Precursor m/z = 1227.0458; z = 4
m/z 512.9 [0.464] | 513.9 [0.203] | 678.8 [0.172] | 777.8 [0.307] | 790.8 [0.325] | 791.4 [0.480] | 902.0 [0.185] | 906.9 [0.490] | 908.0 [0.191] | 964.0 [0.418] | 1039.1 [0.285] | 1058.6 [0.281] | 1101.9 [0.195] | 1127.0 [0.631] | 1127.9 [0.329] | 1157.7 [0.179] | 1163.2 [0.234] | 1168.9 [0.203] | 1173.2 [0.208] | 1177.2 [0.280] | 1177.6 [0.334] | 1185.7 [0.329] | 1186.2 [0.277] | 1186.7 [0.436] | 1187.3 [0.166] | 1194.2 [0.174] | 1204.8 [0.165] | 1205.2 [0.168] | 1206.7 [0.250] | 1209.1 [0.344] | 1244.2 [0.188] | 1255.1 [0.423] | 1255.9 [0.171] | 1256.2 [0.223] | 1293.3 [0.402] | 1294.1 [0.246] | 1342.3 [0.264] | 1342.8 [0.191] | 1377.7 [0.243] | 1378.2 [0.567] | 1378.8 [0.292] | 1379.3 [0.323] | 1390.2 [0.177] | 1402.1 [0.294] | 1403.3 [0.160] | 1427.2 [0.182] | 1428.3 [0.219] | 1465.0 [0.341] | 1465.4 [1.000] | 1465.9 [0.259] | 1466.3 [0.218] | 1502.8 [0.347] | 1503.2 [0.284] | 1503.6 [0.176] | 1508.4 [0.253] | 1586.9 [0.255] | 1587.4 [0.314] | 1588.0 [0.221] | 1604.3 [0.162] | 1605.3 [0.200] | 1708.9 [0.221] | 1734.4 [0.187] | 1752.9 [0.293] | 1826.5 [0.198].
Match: (tmt)-C(cam)EC(cam)VEGYQFSDEGTC(cam)VAVVDQRPINYC(cam)ETGLHNC(cam)DIPQR [99%]
Formula: C201[13C]4H315N58[15N]O71S5
Mass error: -0.4 ppm
Organism: Homo sapiens
Measured neutral mass: 4904.154 Da
Order not fixed by the main ion series: C1-C3, G13-C15, V19-D20, Q21-T29, G30-L31, N33-D35, I36-R39
Annotation:
ion	m/z
y4	512.9
y7	902.0
y8	1039.1
y10	1209.1
y19++	1185.7
y19+++	790.8
y21++	1293.3
y22++	1342.3
y23++	1378.2
y24++	1427.2
y27++	1586.9
y29++	1708.9
b3	678.8
b4	777.8
b5	906.9
b6	964.0
b7	1127.0
b8	1255.1
b9	1402.1
b11	1604.3
b35+++	1465.0
y4 13C	513.9
b5 13C	908.0
b7 13C	1127.9
b9 13C	1403.3
b11 13C	1605.3

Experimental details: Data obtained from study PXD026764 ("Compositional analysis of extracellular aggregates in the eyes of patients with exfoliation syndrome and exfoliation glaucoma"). The sample analysed here came from Homo sapiens. Experimental condition: material: lens capsule; fraction: 17% acetonitrile elution step. enzyme=trypsin. These are CID spectra acquired on Orbitrap Fusion. The fragment scans are low resolution (about ±0.5 m/z).